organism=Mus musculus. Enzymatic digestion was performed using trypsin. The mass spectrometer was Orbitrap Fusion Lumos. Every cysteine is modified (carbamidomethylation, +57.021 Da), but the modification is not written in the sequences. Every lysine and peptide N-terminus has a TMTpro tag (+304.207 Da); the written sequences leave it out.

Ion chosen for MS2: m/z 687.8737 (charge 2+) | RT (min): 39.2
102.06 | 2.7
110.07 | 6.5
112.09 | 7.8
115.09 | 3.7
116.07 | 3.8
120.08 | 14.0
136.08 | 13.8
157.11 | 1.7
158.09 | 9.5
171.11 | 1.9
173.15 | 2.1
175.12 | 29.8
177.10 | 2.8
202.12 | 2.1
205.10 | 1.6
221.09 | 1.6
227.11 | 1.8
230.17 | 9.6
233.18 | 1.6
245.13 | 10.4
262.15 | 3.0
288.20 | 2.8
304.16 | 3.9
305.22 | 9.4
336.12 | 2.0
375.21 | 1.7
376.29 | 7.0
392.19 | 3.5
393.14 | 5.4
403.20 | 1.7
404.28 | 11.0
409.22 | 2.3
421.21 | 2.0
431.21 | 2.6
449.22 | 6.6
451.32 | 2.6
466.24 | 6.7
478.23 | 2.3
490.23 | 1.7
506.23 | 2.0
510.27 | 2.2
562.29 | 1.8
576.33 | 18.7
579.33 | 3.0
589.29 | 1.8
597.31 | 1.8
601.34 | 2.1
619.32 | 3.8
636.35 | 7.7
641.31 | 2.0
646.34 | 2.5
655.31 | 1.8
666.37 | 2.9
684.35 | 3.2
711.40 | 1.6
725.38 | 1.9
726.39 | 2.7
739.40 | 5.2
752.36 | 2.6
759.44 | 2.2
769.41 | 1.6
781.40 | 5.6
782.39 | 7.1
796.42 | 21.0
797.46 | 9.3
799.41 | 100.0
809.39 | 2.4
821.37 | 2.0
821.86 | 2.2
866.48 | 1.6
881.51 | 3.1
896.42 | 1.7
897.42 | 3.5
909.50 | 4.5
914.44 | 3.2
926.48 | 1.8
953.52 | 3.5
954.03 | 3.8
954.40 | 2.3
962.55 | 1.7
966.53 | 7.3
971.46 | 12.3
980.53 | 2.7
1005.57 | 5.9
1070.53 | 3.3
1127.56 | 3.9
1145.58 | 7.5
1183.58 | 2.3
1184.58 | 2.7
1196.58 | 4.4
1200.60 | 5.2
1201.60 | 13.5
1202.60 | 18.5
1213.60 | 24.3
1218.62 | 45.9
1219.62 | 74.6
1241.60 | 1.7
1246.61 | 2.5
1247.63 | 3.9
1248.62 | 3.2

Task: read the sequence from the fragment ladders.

For the precursor at m/z 687.8737 in charge state 2+, the neutral mass is 1373.733 Da.

y series, read from the C-terminus, starting from water plus a proton (19.018):
y1 175.12: +156.10 = R
y2 262.15: +87.03 = S
y3 409.22: +147.07 = F
y4 466.24: +57.02 = G
y5 579.33: +113.09 = L/I
y6 636.35: +57.02 = G
y7 799.41: +163.06 = Y
y8 914.44: +115.03 = D
y9 971.46: +57.02 = G
Subtracting the last y ion from MH+: 403.28 = V with the terminal +304.21

The b series is read from the N-terminus and starts from a proton (1.007):
b1 404.28: +403.27 = V with the terminal +304.21
b3 576.33: +172.05 = perhaps D + G (order unknown)
b4 739.40: +163.07 = Y
b5 796.42: +57.02 = G
b6 909.50: +113.08 = L/I
b7 966.53: +57.03 = G
Step from the last b ion to MH+ less water: 390.20 = residues left unassigned

So the match is VGDYGIGFSR, and its mass works out to 1373.726 Da. Caveat: nothing in these steps tells L from I.

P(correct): 0.99
Marked peaks: 175.12: y1, 262.15: y2, 409.22: y3, 466.24: y4, 579.33: y5, 636.35: y6, 799.41: y7, 914.44: y8, 971.46: y9, 404.28: b1, 576.33: b3, 739.40: b4, 796.42: b5, 909.50: b6, 966.53: b7, 157.11: y1-18, 158.09: y1-17, 245.13: y2-17, 392.19: y3-17, 449.22: y4-17, 619.32: y6-17, 781.40: y7-18, 782.39: y7-17, 897.42: y8-17, 376.29: a1, 711.40: a4, 881.51: a6, 171.11: int GI, 177.10: int GF-28, 205.10: int GF, 221.09: int YG, 336.12: int GDY, 375.21: int GIGF, 393.14: int GDYG, 112.09: imm R-17, 120.08: imm F, 136.08: imm Y, 305.22: whole tag